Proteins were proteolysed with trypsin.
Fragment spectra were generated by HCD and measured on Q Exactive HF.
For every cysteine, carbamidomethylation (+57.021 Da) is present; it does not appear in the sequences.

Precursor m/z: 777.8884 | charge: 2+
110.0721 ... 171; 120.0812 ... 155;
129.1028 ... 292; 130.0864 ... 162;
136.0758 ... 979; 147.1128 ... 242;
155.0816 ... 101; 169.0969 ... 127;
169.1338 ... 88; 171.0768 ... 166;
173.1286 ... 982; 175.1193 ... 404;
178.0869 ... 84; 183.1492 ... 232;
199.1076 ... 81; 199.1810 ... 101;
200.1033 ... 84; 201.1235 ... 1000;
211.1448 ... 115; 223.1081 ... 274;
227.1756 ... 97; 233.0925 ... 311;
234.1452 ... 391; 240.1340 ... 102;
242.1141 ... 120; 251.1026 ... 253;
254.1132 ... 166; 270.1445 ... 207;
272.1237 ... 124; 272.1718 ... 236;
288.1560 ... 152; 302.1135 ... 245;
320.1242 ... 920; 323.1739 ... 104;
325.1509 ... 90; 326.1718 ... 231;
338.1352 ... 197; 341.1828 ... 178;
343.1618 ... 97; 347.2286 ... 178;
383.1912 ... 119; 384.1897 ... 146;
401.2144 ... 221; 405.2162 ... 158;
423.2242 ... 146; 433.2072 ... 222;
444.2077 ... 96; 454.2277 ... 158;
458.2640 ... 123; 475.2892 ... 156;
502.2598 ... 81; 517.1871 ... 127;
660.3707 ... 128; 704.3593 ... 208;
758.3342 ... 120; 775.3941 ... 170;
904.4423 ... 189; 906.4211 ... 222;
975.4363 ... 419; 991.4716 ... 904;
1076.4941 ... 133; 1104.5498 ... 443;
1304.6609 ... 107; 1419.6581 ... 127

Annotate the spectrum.
147.11	y1 +K
234.15	y2 +S
347.23	y3 +I
475.29	y4 +Q
660.37	y6 +NA
775.39	y7 +D
904.44	y8 +E
991.47	y9 +S
1104.55	y10 +L
1304.66	y12 +SL
251.10	b2 +YS
338.14	b3 +S
129.10	y1-H2O
130.09	y1-NH3
458.26	y4-NH3
444.21	y8-NH3++
233.09	b2-H2O
320.12	b3-H2O
433.21	b4-H2O
223.11	a2
173.13	SL-CO internal
199.18	LL-CO internal
200.10	AQ internal
201.12	SL internal
227.18	LL internal
270.14	SSL-H2O internal
288.16	SSL internal
136.08	Imm-Y

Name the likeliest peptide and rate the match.
YSSLLSEDNAQISK
How sure: high

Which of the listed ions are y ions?
y1, y2, y3, y4, y6, y7, y8, y9, y10 and y12.

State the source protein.
Tetratricopeptide repeat protein 38 (CELE_Y54G11A.7, Q9XW01, Caenorhabditis elegans), residues 359 to 372.

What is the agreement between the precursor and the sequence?
The calculated m/z equals 777.8859; accordingly, the error equals +3.2 ppm.